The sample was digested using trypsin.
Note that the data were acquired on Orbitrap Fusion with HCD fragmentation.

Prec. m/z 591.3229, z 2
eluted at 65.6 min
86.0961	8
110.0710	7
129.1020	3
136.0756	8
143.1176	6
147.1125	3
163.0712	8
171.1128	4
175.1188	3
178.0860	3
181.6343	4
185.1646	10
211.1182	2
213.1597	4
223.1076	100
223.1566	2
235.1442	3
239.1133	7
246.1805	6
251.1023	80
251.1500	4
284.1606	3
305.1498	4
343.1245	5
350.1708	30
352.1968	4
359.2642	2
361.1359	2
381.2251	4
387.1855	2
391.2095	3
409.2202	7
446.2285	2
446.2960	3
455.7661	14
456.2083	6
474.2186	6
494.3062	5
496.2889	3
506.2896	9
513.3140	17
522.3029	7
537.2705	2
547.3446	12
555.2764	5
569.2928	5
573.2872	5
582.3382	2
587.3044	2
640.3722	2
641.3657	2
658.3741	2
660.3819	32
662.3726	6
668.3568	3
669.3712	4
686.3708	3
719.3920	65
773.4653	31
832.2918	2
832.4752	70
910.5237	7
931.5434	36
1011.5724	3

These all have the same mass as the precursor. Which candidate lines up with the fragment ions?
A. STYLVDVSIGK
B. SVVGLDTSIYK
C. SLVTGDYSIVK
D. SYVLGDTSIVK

D = SYVLGDTSIVK. Matching b and y ions: 1 for A, 1 for B, 6 for C and 11 for D.

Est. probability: 99%
Fragment ions: 223.1076 [a2] | 251.1023 [b2] | 832.4752 [y8] | 719.3920 [y7] | 931.5434 [y9] | 350.1708 [b3] | 547.3446 [y5] | 185.1646 [internal VL-CO] | 136.0756 [Imm-Y] | 86.0961 [Imm-L/I] | 662.3726 [y6] | 143.1176 [internal LG-CO] | 246.1805 [y2] | 171.1128 [internal LG] | 213.1597 [internal VL] | 446.2960 [y4] | 147.1125 [y1] | 129.1020 [y1-H2O] | 359.2642 [y3] | 361.1359 [internal GDTS] | 387.1855 [internal LGDT]